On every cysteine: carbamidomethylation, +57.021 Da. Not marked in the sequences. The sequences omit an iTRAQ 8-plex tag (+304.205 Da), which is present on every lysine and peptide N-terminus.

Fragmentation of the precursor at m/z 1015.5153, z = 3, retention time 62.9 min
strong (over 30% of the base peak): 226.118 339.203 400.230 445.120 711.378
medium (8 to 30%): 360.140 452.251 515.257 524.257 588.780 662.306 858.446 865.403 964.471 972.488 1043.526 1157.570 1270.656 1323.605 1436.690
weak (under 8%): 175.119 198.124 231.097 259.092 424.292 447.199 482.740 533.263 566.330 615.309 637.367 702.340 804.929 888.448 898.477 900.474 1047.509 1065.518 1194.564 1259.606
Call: M[Oxidation]YSYVTEELPQLINANFPVDPQR
Confidence: 99%
Next best: none close
Elemental formula: C130[13C]7H210N33[15N]O42S
Monoisotopic mass: 3043.5268 Da
Mass error: -0.9 ppm
Intensity explained: 85%
Bond coverage: 18 of 22
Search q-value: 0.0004
Protein match: S-formylglutathione hydrolase (Esd, B0BNE5)
Residues: 120-142
Identified fragments:
m/z 175.12: y1
m/z 198.12: int PQ-CO
m/z 226.12: int PQ
m/z 231.10: int TE
m/z 259.09: int EE
m/z 339.20: int LPQ
m/z 360.14: int TEE
m/z 400.23: y3
m/z 447.20: int NANF
m/z 452.25: b1
m/z 515.26: y4
m/z 566.33: int PQLIN
m/z 615.31: b2
m/z 637.37: int PQLINA
m/z 702.34: b3
m/z 711.38: y6
m/z 804.93: y14++
m/z 858.45: y7
m/z 865.40: b4
m/z 900.47: b5-CH4SO
m/z 964.47: b5
m/z 972.49: y8
m/z 1043.53: y9
m/z 1047.51: b6-H2O
m/z 1065.52: b6
m/z 1157.57: y10
m/z 1194.56: b7
m/z 1259.61: b8-CH4SO
m/z 1270.66: y11
m/z 1323.61: b8
m/z 1436.69: b9

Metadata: Sample from Rattus rattus. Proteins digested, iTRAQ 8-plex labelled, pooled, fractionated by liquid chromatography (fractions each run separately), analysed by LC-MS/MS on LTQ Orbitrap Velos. The sample: material: INS-1E insulinoma cells; strain: INS-1E. Enzyme: trypsin. Spectra were recorded on LTQ Orbitrap Velos using HCD fragmentation.